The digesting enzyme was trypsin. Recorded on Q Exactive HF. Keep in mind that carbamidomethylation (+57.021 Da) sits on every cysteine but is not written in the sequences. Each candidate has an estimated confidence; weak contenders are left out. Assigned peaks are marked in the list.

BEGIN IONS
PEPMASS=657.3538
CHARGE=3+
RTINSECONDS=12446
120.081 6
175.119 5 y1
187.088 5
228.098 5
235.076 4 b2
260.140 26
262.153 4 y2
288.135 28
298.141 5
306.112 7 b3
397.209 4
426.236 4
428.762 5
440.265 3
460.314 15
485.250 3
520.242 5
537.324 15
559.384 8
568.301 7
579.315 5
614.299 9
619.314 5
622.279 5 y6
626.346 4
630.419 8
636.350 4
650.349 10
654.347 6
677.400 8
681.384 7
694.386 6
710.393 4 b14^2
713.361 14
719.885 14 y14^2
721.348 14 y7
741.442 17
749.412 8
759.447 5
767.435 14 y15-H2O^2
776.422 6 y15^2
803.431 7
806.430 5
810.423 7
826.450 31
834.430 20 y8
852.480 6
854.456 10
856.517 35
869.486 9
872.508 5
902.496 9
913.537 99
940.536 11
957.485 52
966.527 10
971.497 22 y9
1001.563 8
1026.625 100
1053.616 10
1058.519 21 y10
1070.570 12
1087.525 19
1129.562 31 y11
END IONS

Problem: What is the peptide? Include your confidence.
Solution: SM[+15.9949]ALLPLVASHLVASSDSR
Estimated confidence: confident, 99%
Lower-ranked matches: none found
Further peaks fit a co-eluting peptide: SSALMLVEFYR (2+), giving 485.25 y3, 713.36 y5, 826.45 y6, 957.49 y7, 1070.57 y8